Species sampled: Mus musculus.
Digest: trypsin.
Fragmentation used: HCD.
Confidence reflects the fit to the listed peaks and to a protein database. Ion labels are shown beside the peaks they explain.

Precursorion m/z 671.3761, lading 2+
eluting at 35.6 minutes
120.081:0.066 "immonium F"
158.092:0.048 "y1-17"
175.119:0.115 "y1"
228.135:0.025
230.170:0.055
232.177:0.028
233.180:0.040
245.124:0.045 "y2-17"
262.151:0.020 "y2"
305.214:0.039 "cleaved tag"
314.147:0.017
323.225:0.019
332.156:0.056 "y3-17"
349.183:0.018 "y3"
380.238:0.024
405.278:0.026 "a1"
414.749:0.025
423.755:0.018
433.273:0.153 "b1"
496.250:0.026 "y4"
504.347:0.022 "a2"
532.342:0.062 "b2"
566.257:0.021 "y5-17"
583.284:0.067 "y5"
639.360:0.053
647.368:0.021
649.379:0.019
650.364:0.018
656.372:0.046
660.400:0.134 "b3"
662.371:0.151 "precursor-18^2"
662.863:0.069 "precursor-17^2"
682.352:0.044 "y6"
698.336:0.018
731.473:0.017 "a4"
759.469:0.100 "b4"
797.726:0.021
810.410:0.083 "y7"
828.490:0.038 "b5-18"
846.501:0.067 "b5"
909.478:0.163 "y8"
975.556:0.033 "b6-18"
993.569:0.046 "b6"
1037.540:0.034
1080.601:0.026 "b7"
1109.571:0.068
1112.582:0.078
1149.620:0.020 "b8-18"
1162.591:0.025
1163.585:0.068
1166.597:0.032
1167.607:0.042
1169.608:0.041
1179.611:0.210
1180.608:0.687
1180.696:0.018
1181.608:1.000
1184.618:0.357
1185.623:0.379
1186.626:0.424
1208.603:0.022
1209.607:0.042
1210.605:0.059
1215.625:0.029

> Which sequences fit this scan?
(+304.21)-QVQVSFSSR, probability 99%